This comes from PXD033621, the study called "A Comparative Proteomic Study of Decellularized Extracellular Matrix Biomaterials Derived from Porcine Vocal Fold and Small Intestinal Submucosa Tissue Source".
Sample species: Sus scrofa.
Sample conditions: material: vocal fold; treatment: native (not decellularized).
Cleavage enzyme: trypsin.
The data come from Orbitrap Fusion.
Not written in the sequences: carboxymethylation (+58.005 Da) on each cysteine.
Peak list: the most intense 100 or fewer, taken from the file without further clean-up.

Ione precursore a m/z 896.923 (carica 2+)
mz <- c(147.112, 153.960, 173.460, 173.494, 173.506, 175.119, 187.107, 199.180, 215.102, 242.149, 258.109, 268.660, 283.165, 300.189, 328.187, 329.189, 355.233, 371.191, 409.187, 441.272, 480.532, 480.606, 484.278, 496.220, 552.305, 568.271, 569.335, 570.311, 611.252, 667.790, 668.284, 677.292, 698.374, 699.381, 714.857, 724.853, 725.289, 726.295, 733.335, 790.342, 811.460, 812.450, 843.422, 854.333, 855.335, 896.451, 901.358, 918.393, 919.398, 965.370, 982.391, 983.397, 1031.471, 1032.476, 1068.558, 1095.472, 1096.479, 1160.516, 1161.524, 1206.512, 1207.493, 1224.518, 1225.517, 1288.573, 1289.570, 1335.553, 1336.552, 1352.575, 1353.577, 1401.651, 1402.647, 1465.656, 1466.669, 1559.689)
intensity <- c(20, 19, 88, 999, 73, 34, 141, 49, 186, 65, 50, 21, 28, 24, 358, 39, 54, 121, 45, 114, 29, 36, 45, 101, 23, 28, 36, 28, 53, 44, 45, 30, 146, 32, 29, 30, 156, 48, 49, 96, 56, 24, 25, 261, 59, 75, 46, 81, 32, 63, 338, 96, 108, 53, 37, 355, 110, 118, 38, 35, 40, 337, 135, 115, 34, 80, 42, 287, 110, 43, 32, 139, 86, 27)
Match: DVILQELQENDSSM(+15.99)R, 0.99
Theoretical neutral mass: 1791.8309 Da
Intensity explained: 74%
Cleavages seen: 12 of 14
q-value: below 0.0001
Protein: Cytochrome b-c1 complex subunit 1, mitochondrial (UQCRC1, A0A4X1T0P2)
Residues: 174-188
Taxon: Sus scrofa
Measured neutral mass: 1791.831 Da
Order taken from the database: D1-V2, S13-M14
Fragment ions:
y1	175.119
a2	187.107
b2	215.102
LQ internal	242.149
QE internal	258.109
a3	300.189
b3	328.187
b3 M+1	329.189
ILQ internal	355.233
LQE internal	371.191
y3	409.187
b4	441.272
ILQE internal	484.278
y4	496.220
b5-NH3	552.305
b5	569.335
y5	611.252
y11-H2O²⁺	667.790
y11-NH3²⁺	668.284
b6	698.374
b6 M+1	699.381
y6	725.289
y6 M+1	726.295
y12²⁺	733.335
b7	811.460
y7	854.333
y7 M+1	855.335
y8-CH4SO	918.393
y8-CH4SO M+1	919.398
y8-NH3	965.370
y8	982.391
y8 M+1	983.397
y9-CH4SO	1031.471
y9-CH4SO M+1	1032.476
b9	1068.558
y9	1095.472
y9 M+1	1096.479
y10-CH4SO	1160.516
y10-CH4SO M+1	1161.524
y10-H2O	1206.512
y10-NH3	1207.493
y10	1224.518
y10 M+1	1225.517
y11-CH4SO	1288.573
y11-CH4SO M+1	1289.570
y11-NH3	1335.553
y11-NH3 M+1	1336.552
y11	1352.575
y11 M+1	1353.577
y12	1465.656
y12 M+1	1466.669